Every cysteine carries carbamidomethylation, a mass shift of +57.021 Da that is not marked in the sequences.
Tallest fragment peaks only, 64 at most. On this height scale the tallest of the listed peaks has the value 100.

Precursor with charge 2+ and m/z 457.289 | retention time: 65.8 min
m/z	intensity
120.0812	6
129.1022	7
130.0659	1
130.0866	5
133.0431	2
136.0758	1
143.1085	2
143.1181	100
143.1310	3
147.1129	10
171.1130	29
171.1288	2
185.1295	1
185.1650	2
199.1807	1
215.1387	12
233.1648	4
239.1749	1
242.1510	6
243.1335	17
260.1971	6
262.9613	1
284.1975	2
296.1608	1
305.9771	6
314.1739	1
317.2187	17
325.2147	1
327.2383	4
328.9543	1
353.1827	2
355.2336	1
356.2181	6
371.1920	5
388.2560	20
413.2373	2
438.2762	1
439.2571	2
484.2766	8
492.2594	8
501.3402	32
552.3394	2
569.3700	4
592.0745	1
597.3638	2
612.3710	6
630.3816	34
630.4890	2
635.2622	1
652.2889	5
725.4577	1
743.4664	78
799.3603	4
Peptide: AVLELAGLK
Probability correct: 99%
Modified residues: none
Theoretical neutral mass: 912.5644 Da
Intensity explained: 84%
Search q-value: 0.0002
Order not fixed by the main ion series: A1-V2
Peaks accounted for: 129.1022 -> y1-H2O, 130.0866 -> y1-NH3, 143.1181 -> a2, 147.1129 -> y1, 171.1130 -> b2, 185.1295 -> int(LA), 215.1387 -> int(LE-CO), 242.1510 -> int(LAG), 243.1335 -> int(LE), 260.1971 -> y2, 284.1975 -> b3, 296.1608 -> int(ELA-H2O), 314.1739 -> int(ELA), 317.2187 -> y3, 355.2336 -> int(LAGL), 356.2181 -> int(LEL), 371.1920 -> int(ELAG), 388.2560 -> y4, 413.2373 -> b4, 501.3402 -> y5, 569.3700 -> a6, 597.3638 -> b6, 612.3710 -> y6-H2O, 630.3816 -> y6, 725.4577 -> y7-H2O, 743.4664 -> y7

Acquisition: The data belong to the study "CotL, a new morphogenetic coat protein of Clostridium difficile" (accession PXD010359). Sampled organism(s): Clostridioides difficile 630. Sample details: strain: 630; material: spores; extract: total spore proteins, urea 8 M. Digestion enzyme: trypsin. The peptide ions were fragmented by HCD; the mass spectrometer was Q Exactive HF.